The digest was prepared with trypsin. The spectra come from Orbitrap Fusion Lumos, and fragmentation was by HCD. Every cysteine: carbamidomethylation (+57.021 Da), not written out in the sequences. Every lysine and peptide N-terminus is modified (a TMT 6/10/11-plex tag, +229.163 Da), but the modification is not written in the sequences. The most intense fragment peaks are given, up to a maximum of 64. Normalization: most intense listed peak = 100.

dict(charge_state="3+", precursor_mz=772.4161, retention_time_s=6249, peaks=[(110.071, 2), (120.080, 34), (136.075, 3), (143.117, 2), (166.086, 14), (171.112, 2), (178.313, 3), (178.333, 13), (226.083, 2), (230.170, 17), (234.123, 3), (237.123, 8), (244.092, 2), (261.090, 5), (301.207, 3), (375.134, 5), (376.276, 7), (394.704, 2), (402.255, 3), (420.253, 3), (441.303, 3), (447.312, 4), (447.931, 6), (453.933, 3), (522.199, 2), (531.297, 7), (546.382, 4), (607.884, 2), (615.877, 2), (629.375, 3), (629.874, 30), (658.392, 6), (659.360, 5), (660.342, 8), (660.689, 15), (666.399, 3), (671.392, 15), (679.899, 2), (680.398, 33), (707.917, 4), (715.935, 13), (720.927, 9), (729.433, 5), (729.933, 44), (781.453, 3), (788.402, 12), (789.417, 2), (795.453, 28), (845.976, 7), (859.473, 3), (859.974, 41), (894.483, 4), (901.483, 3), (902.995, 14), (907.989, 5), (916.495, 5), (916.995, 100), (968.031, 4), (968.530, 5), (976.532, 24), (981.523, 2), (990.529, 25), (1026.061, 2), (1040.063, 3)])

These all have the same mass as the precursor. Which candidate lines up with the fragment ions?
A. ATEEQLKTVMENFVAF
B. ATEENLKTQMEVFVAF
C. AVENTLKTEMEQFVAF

Answer: A (ATEEQLKTVMENFVAF). Count the b and y ions that match: 16 for A, 9 for B and 8 for C.

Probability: 99%
Fragment assignments:
120.080,imm F
143.117,internal VA-CO
166.086,y1
171.112,internal VA
226.083,internal EN-H2O
230.170,cleaved tag
237.123,y2
244.092,internal EN
261.090,internal ME
301.207,b1
375.134,internal MEN
402.255,b2
522.199,internal MENF
531.297,b3
629.874,b7++
660.342,b4
671.392,b8-H2O++
680.398,b8++
720.927,b9-H2O++
729.933,b9++
788.402,b5
795.453,b10++
859.974,b11++
901.483,b6
907.989,b12-H2O++
916.995,b12++
981.523,b13-H2O++
990.529,b13++
1040.063,b14++